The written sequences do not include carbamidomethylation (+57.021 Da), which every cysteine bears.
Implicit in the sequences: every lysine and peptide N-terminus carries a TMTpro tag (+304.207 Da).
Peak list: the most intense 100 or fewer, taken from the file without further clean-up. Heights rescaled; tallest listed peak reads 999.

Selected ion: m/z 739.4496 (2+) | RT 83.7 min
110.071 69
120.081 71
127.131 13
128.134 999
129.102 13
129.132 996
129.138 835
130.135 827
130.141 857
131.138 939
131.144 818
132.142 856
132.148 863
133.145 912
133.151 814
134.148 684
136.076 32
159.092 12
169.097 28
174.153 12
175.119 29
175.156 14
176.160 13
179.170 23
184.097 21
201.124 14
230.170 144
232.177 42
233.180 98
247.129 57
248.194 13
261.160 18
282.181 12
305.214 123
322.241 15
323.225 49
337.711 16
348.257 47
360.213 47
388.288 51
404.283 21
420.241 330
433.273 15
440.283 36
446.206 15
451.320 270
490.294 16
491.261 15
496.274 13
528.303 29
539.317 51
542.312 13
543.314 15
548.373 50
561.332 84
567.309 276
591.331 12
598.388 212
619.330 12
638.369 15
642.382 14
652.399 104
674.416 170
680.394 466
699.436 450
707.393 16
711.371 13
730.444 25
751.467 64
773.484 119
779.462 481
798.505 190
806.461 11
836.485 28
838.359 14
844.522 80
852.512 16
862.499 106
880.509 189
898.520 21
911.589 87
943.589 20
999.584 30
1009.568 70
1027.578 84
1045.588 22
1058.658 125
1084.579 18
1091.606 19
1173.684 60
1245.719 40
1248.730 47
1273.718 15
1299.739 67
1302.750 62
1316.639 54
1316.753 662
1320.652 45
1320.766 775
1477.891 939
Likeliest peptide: DFLVTFK - near certain, 99%
Calculated mass: 1476.8837 Da | Error: +0.6 ppm | Intensity explained: 81% | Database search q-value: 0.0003 | Observed mass: 1476.885 Da
Peak annotations:
m/z 451.320: y1
m/z 598.388: y2
m/z 699.436: y3
m/z 798.505: y4
m/z 911.589: y5
m/z 1058.658: y6
m/z 420.241: b1
m/z 567.309: b2
m/z 680.394: b3
m/z 779.462: b4
m/z 880.509: b5
m/z 1027.578: b6
m/z 862.499: b5-H2O
m/z 1009.568: b6-H2O
m/z 539.317: a2
m/z 652.399: a3
m/z 751.467: a4
m/z 852.512: a5
m/z 999.584: a6
m/z 730.444: prec-H2O(2+)
m/z 1477.891: prec
m/z 201.124: internal VT
m/z 261.160: internal FL
m/z 120.081: immonium F
m/z 305.214: intact tag
m/z 127.131: reporter
m/z 128.134: reporter
m/z 129.132: reporter
m/z 129.138: reporter
m/z 130.135: reporter
m/z 130.141: reporter
m/z 131.138: reporter
m/z 131.144: reporter
m/z 132.142: reporter
m/z 132.148: reporter
m/z 133.145: reporter
m/z 133.151: reporter
m/z 134.148: reporter

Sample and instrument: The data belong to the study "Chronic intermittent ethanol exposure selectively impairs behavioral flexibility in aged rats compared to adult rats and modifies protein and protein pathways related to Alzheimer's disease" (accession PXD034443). The sample derives from Rattus norvegicus. The sample: material: hippocampus; time: aged (70 weeks old at start); tmt mix: ethanol gavage and water gavage rats; fraction: 15. The protease used was trypsin. The instrument was Q Exactive HF.